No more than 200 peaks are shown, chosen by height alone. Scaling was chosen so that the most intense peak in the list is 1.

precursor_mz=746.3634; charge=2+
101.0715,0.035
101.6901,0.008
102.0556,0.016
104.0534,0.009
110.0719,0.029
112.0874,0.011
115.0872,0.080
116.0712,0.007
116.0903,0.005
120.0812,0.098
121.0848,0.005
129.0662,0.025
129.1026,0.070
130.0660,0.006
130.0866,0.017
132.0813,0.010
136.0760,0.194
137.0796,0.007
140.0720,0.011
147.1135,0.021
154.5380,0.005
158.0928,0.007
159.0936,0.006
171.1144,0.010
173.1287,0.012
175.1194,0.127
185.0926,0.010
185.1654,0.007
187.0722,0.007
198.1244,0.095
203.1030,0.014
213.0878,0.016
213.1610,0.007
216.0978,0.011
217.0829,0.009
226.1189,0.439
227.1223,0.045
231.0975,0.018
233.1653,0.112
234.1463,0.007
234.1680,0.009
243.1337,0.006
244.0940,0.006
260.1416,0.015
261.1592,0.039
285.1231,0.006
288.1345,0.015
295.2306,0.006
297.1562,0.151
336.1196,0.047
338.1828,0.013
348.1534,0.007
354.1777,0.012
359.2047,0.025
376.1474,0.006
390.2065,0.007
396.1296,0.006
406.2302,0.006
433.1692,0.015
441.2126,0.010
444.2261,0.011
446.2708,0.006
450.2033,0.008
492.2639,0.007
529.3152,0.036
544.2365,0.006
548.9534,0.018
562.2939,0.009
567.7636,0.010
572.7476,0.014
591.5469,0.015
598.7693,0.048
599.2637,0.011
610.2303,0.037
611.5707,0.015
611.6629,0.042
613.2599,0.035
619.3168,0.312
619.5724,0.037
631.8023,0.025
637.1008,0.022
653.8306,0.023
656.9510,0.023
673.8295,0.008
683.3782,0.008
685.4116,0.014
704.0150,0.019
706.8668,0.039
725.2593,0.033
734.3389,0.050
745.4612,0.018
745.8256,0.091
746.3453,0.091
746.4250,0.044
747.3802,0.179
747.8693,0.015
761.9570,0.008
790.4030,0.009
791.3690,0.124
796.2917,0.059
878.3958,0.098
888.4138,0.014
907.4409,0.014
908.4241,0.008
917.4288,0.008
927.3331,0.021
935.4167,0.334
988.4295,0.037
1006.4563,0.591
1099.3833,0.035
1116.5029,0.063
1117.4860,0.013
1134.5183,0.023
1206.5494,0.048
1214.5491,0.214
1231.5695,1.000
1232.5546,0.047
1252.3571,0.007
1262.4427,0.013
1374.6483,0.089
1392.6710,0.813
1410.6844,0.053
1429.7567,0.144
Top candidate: FLPQAGSGN[+0.9840]GATSQR
Estimated confidence: 99%
Modifications: deamidation on N9 | Monoisotopic mass: 1490.7114 Da | Mass error: +0.6 ppm | Intensity explained: 56% | Bonds covered: 11 of 14 | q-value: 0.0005 | Taxon: Trypanosoma brucei | Neutral mass: 1490.712 Da
Matched peaks:
imm Q	101.07
imm R-NH3	112.09
imm F	120.08
imm F isotope	121.08
int. AG	129.07
y1-NH3	158.09
y1	175.12
int. PQ-CO	198.12
int. SQ	216.10
int. PQ	226.12
int. PQ isotope	227.12
a2	233.17
a2 isotope	234.17
int. N[+0.9840]GA	244.09
b2	261.16
int. PQA	297.16
int. PQAG	354.18
y3	390.21
int. PQAGS	441.21
y5	562.29
y12²⁺	567.76
y6	619.32
y7	734.34
y8	791.37
y9	878.40
y10	935.42
y11-H2O	988.43
y11	1006.46
y12-H2O	1116.50
y12-NH3	1117.49
y12	1134.52
y13-NH3	1214.55
y13	1231.57

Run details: Organism(s): Trypanosoma brucei. Sample details: material: cells; time: bloodstream form. The sample was digested using trypsin. Acquisition was done on Q Exactive. The peak lists were processed by MaxQuant, which moves fragments of known charge to their 1+ m/z.